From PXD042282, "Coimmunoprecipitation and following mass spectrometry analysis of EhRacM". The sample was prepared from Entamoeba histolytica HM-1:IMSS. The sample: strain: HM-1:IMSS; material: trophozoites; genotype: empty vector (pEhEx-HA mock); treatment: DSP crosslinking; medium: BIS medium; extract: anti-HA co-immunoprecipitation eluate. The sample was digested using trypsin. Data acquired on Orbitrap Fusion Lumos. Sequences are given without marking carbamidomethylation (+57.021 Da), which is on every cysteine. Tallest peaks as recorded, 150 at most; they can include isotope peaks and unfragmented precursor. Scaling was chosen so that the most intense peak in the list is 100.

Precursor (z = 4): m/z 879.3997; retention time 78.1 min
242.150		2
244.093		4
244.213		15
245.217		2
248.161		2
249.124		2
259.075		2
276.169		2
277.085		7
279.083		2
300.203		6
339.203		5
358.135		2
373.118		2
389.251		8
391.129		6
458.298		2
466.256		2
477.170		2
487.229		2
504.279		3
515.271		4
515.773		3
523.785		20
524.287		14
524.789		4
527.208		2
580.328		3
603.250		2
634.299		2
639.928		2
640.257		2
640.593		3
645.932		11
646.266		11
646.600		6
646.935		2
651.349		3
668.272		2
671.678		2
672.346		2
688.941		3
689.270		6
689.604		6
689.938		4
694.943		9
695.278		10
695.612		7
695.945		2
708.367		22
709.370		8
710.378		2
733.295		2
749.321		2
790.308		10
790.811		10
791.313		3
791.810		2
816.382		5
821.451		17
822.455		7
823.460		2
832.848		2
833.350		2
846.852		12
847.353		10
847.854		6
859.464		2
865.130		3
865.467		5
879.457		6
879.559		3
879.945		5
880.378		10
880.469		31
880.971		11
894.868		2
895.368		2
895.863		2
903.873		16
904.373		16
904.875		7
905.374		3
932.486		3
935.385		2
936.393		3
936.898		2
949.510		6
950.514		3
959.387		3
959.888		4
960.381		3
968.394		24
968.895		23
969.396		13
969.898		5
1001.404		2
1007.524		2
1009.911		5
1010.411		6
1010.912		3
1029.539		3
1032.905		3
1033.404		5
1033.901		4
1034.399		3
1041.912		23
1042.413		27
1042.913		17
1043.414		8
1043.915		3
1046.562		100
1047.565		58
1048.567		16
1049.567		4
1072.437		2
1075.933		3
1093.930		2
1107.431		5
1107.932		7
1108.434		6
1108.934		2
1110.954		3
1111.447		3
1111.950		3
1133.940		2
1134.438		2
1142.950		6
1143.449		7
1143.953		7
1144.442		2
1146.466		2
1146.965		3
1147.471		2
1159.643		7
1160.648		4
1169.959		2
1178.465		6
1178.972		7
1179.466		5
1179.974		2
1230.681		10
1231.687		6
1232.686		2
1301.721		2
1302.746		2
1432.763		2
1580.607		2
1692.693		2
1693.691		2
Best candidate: TFTHFDADHSGTM[Oxidation]DLNEM[Oxidation]MAALPQLGFDITR
Confidence: 98%
Alternative assignments: none
Mods: oxidation on M13 and oxidation on M18
Chemical formula: C151H228N40O51S3
Calculated monoisotopic mass: 3513.5639 Da
Bond coverage: 21 of 30
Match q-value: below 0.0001
Neutral mass: 3513.570 Da
Order not shown by the fragments: T1-F2, T3-H4, A7-D8, H9-D14, T30-R31
Fragment ions: 276.169: y2, 389.251: y3, 504.279: y4, 651.349: y5, 708.367: y6, 821.451: y7, 949.510: y8, 1046.562: y9, 523.785: y9++, 1159.643: y10, 580.328: y10++, 1230.681: y11, 1301.721: y12, 1432.763: y13, 249.124: b2, 487.229: b4, 634.299: b5, 749.321: b6, 935.385: b8, 790.308: b14++, 527.208: b14+++, 1692.693: b15, 846.852: b15++, 903.873: b16++, 968.394: b17++, 645.932: b17+++, 1041.912: b18++, 694.943: b18+++, 1107.431: b19++, 1142.950: b20++, 1178.465: b21++, 932.486: y8-NH3, 466.256: y8-H2O++, 1029.539: y9-NH3, 515.271: y9-NH3++, 894.868: b16-H2O++, 959.387: b17-H2O++, 1032.905: b18-H2O++, 1033.404: b18-NH3++, 1133.940: b20-H2O++, 1169.959: b21-NH3++, 242.150: int. QL, 244.093: int. NE, 259.075: int. EM[Oxidation]-H2O, 277.085: int. EM[Oxidation], 279.083: int. M[Oxidation]M, 339.203: int. LPQ, 373.118: int. NEM[Oxidation]-H2O, 391.129: int. NEM[Oxidation], 515.773: y9-NH3++ isotope, 524.287: y9++ isotope, 524.789: y9++ 2nd isotope, 646.266: b17+++ isotope, 646.600: b17+++ 2nd isotope, 646.935: b17+++ 3rd isotope, 695.278: b18+++ isotope, 695.612: b18+++ 2nd isotope, 695.945: b18+++ 3rd isotope, 709.370: y6 isotope, 710.378: y6 2nd isotope, 790.811: b14++ isotope, 791.313: b14++ 2nd isotope, 791.810: b14++ 3rd isotope, 822.455: y7 isotope, 823.460: y7 2nd isotope, 847.353: b15++ isotope, 847.854: b15++ 2nd isotope, 895.368: b16-H2O++ isotope, 895.863: b16-H2O++ 2nd isotope, 904.373: b16++ isotope, 904.875: b16++ 2nd isotope, 905.374: b16++ 3rd isotope, 950.514: y8 isotope, 959.888: b17-H2O++ isotope, 960.381: b17-H2O++ 2nd isotope, 968.895: b17++ isotope, 969.396: b17++ 2nd isotope, 969.898: b17++ 3rd isotope, 1033.901: b18-NH3++ isotope, 1034.399: b18-NH3++ 2nd isotope, 1042.413: b18++ isotope, 1042.913: b18++ 2nd isotope, 1043.414: b18++ 3rd isotope, 1047.565: y9 isotope, 1048.567: y9 2nd isotope, 1049.567: y9 3rd isotope, 1107.932: b19++ isotope, 1108.434: b19++ 2nd isotope, 1108.934: b19++ 3rd isotope, 1134.438: b20-H2O++ isotope, 1143.449: b20++ isotope, 1143.953: b20++ 2nd isotope, 1160.648: y10 isotope, 1178.972: b21++ isotope, 1179.466: b21++ 2nd isotope, 1179.974: b21++ 3rd isotope, 1231.687: y11 isotope, 1232.686: y11 2nd isotope, 1693.691: b15 isotope